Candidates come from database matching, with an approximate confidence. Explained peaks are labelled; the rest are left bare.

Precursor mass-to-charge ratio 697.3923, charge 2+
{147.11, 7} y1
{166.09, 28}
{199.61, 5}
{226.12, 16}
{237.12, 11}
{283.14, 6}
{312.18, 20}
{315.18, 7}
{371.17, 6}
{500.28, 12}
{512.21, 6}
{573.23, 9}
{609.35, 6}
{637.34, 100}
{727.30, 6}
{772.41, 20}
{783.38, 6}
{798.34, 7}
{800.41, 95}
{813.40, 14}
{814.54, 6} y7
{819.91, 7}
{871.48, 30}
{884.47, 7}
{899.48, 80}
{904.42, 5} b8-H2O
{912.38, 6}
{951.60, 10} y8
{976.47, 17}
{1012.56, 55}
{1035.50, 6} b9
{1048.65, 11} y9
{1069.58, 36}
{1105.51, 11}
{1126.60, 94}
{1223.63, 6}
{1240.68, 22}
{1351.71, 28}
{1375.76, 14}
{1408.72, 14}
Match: EESPHLQTLLVK (90%)
Chemical formula: C62H104N16O20
Monoisotopic mass: 1392.7613 Da
Precursor error: +6.3 ppm
Matched intensity: 5%
Bond coverage: 5 of 11
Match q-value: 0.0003
Observed mass: 1392.770 Da
Order not shown by the fragments: E1-S3, L6-L9, L10-V11

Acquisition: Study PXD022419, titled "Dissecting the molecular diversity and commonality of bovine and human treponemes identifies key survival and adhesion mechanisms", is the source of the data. The sample: organism: Treponema phagedenis; material: cell pellet. The proteins had been digested by trypsin. Measurements were performed with Q Exactive as the instrument.